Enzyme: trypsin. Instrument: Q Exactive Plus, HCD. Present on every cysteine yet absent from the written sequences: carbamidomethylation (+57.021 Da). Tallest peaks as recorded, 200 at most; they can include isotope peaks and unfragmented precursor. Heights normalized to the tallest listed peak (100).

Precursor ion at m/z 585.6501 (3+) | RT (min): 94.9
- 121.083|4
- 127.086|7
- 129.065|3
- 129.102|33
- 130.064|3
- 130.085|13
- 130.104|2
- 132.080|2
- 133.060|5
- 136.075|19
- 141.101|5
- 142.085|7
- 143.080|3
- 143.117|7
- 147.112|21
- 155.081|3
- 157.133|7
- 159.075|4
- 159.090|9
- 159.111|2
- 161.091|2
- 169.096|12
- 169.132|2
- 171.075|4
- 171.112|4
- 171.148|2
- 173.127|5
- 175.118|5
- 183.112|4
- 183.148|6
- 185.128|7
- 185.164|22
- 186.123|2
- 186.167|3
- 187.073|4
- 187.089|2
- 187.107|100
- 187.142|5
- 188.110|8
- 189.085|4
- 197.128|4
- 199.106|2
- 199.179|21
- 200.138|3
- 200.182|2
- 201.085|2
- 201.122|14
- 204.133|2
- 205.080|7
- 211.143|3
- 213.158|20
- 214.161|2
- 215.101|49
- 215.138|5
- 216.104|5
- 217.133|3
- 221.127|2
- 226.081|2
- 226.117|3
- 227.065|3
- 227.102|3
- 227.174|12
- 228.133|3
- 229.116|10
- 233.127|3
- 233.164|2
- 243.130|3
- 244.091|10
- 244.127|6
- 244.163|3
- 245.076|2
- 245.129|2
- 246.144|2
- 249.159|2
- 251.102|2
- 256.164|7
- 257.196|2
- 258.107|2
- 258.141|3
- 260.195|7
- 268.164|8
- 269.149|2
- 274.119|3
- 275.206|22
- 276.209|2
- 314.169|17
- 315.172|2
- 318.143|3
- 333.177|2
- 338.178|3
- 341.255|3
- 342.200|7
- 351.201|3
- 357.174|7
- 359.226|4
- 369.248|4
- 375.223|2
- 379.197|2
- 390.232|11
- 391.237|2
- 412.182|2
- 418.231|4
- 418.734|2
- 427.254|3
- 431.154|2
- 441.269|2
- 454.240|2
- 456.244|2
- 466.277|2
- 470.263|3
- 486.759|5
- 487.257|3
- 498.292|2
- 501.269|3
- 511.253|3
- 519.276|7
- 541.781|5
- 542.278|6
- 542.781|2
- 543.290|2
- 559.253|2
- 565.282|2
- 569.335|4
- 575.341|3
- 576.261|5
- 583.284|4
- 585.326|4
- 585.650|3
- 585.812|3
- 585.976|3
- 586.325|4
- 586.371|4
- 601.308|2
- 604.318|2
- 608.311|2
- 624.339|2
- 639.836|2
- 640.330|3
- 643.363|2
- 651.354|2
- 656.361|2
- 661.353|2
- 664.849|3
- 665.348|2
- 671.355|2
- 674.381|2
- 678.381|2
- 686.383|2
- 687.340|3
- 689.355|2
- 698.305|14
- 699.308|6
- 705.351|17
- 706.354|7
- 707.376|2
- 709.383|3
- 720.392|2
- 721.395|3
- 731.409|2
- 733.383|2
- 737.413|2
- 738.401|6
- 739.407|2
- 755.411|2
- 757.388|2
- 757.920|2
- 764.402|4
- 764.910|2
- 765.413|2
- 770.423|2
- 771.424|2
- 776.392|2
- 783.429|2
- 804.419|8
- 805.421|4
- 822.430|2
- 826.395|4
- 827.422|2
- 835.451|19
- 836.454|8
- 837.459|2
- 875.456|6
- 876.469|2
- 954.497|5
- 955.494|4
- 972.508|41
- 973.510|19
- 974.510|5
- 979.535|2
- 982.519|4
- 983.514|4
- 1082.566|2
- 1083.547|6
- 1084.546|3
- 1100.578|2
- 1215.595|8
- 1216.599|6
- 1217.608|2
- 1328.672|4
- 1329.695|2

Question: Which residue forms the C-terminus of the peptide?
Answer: K, lysine.

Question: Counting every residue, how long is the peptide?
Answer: Number of residues: 15.

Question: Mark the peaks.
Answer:
147.11 y1 +K
275.21 y2 +K
390.23 y3 +D
519.28 y4 +E
705.35 y5 +W
804.42 y6 +V
875.46 y7 +A
972.51 y8 +P
486.76 y8++
1215.60 y10 +DQ
1328.67 y11 +L
215.10 b2 +DV
314.17 b3 +V
427.25 b4 +L
129.10 y1-H2O
130.09 y1-NH3
257.20 y2-H2O
501.27 y4-H2O
687.34 y5-H2O
954.50 y8-H2O
1083.55 y9-NH3
541.78 y9-H2O++
542.28 y9-NH3++
187.11 a2
141.10 int(PA-CO)
143.12 int(AV-CO)
169.10 int(PA)
171.11 int(AV)
185.16 int(VL-CO)
199.18 int(LL-CO)
201.12 int(LD-CO)
213.16 int(VL)
226.12 int(QP)
227.07 int(ED-H2O)
227.17 int(LL)
229.12 int(LD)
244.09 int(DQ)
244.13 int(DK)
245.08 int(ED)
268.16 int(PAV)
342.20 int(LLD)
357.17 int(LDQ)
412.18 int(DQPA)
431.15 int(WED)
441.27 int(VLLD)
454.24 int(PAVW)
583.28 int(PAVWE)
698.31 int(PAVWED)
159.09 immonium W
130.10 y1-H2O iso1
186.17 int(VL-CO) iso1
188.11 a2 iso1
200.18 int(LL-CO) iso1
214.16 int(VL) iso1
216.10 b2 iso1
245.13 int(DK) iso1
276.21 y2 iso1
315.17 b3 iso1
391.24 y3 iso1
487.26 y8++ iso1
542.78 y9-NH3++ iso1
699.31 int(PAVWED) iso1
706.35 y5 iso1
805.42 y6 iso1
955.49 y8-H2O iso1
973.51 y8 iso1
974.51 y8 iso2
1084.55 y9-NH3 iso1
1216.60 y10 iso1
1217.61 y10 iso2

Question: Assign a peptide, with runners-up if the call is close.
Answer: DVVLLDQPAVWEDKK
Confidence: 99%

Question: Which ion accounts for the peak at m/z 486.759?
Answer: The peak at m/z 486.759 comes from y8++, that is, the last 8 residues (PAVWEDKK), charge 2+.

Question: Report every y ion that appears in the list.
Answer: y1, y2, y3, y4, y5, y6, y7, y8, y10 and y11.